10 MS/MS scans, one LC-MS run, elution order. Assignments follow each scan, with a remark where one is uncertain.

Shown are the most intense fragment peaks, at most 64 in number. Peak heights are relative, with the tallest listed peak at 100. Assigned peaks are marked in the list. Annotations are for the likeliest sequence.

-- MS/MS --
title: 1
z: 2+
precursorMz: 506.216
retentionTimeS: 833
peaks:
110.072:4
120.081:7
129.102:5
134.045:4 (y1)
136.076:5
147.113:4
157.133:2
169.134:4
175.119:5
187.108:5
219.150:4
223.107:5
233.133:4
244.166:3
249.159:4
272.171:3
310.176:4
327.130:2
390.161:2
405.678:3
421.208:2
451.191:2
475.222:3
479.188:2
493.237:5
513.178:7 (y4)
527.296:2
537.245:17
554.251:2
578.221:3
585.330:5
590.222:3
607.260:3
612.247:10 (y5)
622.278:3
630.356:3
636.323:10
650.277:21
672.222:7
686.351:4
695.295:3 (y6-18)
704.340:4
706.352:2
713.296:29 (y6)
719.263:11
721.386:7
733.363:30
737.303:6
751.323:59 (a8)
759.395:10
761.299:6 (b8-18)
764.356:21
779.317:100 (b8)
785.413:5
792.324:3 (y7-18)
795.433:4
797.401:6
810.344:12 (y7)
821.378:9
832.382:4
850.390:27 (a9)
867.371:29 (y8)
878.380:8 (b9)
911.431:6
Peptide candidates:
- GSGPTVEEVD with a sodium ion in place of a proton (+21.982 Da) (unlocalised)	90%

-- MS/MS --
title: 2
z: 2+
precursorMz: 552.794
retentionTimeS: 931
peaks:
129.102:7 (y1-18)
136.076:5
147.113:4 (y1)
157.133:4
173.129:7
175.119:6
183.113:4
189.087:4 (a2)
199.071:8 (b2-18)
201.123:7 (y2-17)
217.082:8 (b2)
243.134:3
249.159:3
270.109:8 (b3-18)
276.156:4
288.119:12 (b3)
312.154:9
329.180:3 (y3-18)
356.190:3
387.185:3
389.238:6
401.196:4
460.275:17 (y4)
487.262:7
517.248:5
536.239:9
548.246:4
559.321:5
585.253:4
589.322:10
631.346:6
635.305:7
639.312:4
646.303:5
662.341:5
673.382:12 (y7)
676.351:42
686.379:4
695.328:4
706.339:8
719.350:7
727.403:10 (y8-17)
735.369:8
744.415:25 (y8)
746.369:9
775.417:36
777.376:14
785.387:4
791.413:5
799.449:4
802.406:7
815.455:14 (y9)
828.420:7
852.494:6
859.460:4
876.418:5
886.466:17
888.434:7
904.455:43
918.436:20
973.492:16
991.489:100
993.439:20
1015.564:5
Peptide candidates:
- DTAAAAAALEAK with an M+2 precursor	99%
Calculated mass: 1101.5666 Da

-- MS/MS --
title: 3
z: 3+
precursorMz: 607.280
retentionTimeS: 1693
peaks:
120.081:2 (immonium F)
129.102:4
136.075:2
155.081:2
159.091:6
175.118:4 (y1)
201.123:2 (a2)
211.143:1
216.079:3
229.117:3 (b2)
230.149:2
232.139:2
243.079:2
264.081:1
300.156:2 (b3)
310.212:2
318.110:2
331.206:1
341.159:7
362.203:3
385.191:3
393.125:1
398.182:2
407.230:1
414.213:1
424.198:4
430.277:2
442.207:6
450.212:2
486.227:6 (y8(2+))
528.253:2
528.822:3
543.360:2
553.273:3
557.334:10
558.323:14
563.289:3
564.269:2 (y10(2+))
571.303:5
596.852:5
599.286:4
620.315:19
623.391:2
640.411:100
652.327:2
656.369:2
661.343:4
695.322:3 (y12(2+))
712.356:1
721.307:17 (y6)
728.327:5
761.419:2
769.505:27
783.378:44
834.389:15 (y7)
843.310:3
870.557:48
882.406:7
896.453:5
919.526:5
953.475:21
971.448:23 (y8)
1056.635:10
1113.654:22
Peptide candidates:
- IDAMFN[+0.9840]GVHINSTEDR	80%

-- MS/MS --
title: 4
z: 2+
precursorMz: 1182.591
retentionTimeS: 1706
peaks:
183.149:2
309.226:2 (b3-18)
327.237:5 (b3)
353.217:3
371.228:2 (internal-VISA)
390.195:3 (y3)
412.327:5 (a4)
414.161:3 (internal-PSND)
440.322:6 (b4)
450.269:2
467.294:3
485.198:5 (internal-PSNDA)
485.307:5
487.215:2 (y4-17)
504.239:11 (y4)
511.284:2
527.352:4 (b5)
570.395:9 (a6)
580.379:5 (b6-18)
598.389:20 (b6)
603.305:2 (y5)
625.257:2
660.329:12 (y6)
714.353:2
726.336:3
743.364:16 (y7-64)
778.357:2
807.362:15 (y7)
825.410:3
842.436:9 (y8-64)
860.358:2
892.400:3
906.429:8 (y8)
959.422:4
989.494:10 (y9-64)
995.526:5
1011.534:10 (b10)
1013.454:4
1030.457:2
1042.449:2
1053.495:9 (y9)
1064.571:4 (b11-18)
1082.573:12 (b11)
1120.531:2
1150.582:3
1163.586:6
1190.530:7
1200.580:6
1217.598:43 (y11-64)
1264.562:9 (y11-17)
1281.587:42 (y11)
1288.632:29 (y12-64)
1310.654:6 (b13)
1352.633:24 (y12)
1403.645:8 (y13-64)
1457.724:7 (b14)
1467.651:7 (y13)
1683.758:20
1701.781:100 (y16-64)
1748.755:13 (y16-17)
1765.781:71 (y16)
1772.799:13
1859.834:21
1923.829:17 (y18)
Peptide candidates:
- KVVISAPSNDAPMFVM[+15.9949]GVNNEK with an M+1 precursor	99%
Calculated mass: 2362.1661 Da

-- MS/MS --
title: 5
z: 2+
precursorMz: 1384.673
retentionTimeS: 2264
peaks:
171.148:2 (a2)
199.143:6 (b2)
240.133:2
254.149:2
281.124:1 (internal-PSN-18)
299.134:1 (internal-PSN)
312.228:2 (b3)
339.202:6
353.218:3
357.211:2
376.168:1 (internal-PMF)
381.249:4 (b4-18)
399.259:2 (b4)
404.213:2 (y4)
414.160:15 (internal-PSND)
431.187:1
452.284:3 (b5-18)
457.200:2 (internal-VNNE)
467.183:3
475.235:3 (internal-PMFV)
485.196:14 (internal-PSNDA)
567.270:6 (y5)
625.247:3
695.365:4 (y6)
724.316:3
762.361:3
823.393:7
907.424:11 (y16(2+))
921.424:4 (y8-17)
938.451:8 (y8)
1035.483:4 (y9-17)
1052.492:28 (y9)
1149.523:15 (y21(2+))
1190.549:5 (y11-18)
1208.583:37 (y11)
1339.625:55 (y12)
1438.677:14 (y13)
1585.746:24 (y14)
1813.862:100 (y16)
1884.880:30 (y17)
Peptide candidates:
- VVISAPSNDAPMFVMGVNNEKYDAAK with an M+1 precursor	99%
Calculated mass: 2766.3357 Da

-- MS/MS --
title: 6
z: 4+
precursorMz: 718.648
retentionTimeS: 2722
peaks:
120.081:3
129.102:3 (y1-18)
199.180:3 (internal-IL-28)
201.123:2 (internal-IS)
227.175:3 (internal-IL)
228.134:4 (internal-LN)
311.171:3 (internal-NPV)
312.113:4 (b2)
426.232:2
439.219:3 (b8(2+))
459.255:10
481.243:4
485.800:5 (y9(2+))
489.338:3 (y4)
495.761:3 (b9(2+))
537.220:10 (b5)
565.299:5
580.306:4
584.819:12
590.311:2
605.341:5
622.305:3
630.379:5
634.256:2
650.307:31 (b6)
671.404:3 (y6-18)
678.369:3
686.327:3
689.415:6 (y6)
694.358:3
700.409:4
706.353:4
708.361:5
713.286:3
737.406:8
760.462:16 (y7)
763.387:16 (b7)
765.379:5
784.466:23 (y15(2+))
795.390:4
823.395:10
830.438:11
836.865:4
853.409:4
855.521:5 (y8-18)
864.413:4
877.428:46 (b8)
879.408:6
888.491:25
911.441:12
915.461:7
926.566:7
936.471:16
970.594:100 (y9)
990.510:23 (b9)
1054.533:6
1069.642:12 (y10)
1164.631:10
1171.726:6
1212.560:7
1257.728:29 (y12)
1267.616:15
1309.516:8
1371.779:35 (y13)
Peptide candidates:
- HC[+71.0371]PGAILNIISNPVNSTVPIAAETLKK	70%

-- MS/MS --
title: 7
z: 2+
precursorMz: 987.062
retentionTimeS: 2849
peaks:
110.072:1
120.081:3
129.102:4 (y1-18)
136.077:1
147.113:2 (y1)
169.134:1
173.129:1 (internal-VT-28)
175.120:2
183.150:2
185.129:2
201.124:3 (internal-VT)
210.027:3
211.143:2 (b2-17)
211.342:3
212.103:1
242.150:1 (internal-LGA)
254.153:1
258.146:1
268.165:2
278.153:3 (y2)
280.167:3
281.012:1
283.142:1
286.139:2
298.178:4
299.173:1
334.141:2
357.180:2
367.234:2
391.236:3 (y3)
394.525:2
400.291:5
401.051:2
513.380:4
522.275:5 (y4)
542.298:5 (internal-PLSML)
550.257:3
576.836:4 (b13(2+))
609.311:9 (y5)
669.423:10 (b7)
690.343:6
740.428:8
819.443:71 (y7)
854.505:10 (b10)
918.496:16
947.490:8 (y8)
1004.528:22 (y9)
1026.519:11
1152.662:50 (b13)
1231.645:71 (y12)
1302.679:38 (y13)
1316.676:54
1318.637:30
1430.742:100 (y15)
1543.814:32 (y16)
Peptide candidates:
- KVTVLGAAGGIGQPLSMLMK with an M+2 precursor	99%
Calculated mass: 1970.1057 Da

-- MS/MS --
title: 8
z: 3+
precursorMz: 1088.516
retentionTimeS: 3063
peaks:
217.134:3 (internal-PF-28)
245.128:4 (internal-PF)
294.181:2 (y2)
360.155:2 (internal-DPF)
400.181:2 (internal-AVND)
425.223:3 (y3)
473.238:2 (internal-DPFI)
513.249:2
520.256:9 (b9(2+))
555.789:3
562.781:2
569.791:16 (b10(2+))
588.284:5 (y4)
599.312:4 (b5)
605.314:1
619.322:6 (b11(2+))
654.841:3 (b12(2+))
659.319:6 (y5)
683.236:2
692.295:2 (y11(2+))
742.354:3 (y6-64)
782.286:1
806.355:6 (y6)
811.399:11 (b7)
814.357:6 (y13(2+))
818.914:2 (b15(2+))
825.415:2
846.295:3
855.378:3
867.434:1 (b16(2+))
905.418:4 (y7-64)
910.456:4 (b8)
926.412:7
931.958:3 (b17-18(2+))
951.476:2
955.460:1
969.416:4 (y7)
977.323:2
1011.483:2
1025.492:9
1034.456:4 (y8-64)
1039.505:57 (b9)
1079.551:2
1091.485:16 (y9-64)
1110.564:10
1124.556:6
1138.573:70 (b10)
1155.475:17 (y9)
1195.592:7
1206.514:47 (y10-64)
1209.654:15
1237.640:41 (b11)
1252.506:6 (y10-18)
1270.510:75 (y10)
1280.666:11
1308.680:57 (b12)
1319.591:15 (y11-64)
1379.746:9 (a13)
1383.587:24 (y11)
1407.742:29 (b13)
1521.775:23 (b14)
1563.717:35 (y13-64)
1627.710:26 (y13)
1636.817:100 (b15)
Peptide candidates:
- IAEERPDVEVVAVNDPFIDGEYM[+15.9949]AYMFK	75%

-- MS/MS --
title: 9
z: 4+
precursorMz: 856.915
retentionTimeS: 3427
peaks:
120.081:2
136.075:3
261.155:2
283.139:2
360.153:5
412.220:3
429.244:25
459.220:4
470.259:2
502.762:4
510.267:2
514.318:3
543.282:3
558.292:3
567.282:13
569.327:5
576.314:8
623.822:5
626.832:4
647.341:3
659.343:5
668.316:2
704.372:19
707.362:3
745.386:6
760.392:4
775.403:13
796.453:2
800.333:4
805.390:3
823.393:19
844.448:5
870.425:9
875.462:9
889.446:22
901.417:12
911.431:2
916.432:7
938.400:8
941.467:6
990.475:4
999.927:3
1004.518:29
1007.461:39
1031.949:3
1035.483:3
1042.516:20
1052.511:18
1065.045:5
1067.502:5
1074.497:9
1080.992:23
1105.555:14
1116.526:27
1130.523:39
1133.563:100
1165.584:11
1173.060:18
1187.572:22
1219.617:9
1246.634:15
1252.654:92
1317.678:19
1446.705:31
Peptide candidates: no reliable match

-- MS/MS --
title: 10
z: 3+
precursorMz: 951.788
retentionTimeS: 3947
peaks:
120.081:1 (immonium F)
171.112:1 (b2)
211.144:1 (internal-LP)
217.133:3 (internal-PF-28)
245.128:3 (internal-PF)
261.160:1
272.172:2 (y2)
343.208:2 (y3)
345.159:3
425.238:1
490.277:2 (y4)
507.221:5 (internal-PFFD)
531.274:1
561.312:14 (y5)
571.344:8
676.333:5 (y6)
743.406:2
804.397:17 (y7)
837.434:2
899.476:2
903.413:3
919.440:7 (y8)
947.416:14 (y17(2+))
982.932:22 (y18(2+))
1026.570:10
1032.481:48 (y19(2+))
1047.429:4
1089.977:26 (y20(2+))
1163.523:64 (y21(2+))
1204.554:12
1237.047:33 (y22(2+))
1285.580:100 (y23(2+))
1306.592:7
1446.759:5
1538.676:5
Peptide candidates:
- GLLPFFDVAYQGFATGDLDQDAFAPR with a sodium ion in place of a proton (+21.982 Da); the site is not settled	90%

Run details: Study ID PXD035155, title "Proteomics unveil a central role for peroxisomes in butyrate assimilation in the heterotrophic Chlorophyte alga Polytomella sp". The sample under study is from Polytomella sp. SAG 198.80. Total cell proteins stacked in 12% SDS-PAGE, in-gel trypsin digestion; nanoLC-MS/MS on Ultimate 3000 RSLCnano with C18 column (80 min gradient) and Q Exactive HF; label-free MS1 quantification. The sample: strain: SAG 198.80; material: cells; medium: HBP medium with butyrate (1 gC/L); time: exponential growth phase. Digestion was done with trypsin. Mass spectrometer used: Q Exactive HF.